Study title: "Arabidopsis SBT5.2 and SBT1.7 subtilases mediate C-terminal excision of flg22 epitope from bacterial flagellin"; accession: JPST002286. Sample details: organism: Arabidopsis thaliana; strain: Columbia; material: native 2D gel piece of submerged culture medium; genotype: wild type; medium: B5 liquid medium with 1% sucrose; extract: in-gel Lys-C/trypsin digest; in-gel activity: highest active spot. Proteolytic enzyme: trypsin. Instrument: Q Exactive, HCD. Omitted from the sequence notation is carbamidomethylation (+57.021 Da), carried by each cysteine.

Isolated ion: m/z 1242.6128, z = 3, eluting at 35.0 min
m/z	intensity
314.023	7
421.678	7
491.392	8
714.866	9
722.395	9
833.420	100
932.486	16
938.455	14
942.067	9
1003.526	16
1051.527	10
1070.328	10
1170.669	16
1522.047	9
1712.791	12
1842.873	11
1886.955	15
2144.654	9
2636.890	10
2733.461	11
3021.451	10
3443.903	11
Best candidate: RYSTTITDLMNVNAMGAPDVSSGDILAVPLSACASK
Posterior probability: 0.60
Matched peaks: 833.42: y8, 932.49: y9 +V, 1003.53: y10 +A, 1886.96: y19, 722.40: b6, 938.46: b8 +TD, 1051.53: b9 +L